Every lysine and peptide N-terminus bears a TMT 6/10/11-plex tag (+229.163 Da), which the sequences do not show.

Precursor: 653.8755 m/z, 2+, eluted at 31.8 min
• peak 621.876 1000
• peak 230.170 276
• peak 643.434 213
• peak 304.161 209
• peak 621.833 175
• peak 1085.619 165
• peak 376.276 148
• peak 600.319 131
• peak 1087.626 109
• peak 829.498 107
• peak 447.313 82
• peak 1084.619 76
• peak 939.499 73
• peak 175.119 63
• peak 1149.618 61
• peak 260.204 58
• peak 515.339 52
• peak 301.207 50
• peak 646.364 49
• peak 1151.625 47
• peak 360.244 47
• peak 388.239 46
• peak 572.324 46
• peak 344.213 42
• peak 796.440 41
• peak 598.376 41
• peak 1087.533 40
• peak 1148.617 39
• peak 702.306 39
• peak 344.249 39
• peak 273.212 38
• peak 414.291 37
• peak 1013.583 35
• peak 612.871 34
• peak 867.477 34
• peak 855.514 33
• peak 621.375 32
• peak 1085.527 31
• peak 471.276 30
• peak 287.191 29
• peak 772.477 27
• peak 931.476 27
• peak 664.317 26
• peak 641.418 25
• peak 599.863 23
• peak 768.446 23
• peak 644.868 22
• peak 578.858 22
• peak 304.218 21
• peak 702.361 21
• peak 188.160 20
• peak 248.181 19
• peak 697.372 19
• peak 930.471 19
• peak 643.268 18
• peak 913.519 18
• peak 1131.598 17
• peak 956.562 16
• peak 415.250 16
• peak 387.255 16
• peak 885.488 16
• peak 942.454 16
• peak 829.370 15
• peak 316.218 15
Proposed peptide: GTM[+15.9949]EPVAK (confident, 99%)
PTMs: oxidation on M3
Molecular formula: C51[13C]8H101N11[15N]2O17S
Theoretical neutral mass: 1305.7368 Da
Error: -0.3 ppm
Bonds covered: 6 of 7
Precursor neutral mass: 1305.736 Da
Interpreted peaks:
ion	m/z
prec-CH4SO++	621.876
whole tag	230.170
y4+	643.434
y1+	376.276
b4-CH4SO+	600.319
y2+	447.313
a2+	360.244
b2+	388.239
b6-CH4SO+	796.440
b7-CH4SO+	867.477
y6-CH4SO+	855.514
b3-CH4SO+	471.276
b1+	287.191
y5+	772.477
b7+	931.476
b4+	664.317
prec-H2O++	644.868
b5-CH4SO+	697.372
y7-CH4SO+	956.562

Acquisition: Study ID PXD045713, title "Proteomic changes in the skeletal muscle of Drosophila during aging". Sample species: Drosophila melanogaster. Thoraces (50 per sample) homogenised in 8 M urea, LysC/trypsin digestion, TMT 10-plex labelling, pooled, basic pH reverse-phase fractionation, acidic pH C18 nanoLC-MS/MS on Orbitrap Fusion, data-dependent HCD. Sample details: run type: fraction series; strain: w1118; material: thorax (skeletal muscle), male; mixed conditions: age 1 week and 8 weeks; fraction: 9. The protease here was trypsin. Which instrument and fragmentation? Orbitrap Fusion and HCD.